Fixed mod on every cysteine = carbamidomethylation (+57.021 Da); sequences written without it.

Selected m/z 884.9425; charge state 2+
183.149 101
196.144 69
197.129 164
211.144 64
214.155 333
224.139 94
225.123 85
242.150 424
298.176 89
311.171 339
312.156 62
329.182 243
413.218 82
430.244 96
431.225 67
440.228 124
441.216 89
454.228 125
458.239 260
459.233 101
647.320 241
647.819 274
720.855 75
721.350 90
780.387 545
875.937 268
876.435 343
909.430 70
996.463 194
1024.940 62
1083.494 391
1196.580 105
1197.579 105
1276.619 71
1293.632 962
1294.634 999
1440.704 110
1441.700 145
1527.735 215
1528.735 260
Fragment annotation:
mz,ion
1294.63,y12 isotope
1293.63,y12
780.39,y7
242.15,b2
1083.49,y10
876.44,precursor-NH3^2
311.17,b3-H2O
214.16,a2
647.82,y12^2 isotope
875.94,precursor-H2O^2
458.24,b4-H2O
1528.74,y14 isotope
329.18,b3
647.32,y12^2
1527.74,y14
996.46,y9
1441.70,b14-H2O
454.23,y4
1440.70,y13
1197.58,y11 isotope
1196.58,y11
183.15,int. PL-CO
224.14,b2-H2O
721.35,y13^2 isotope
298.18,int. PLS
225.12,b2-NH3
720.86,y13^2
909.43,y8
211.14,int. PL
312.16,b3-NH3
Peptide call: QLSFPLSSEPTQGSYK, probability 99%
PTMs: none; Matched intensity: 89%; Bonds covered: 9 of 15; Protein match: Alpha-2-macroglobulin-P (A2m, Q6GQT1); Species: Mus musculus

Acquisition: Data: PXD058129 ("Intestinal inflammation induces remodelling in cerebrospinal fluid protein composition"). The sample originates from Mus musculus. Sample details: material: cerebrospinal fluid; extract: ENRICH-iST bead enrichment. The proteins had been digested by trypsin. The instrument was Q Exactive.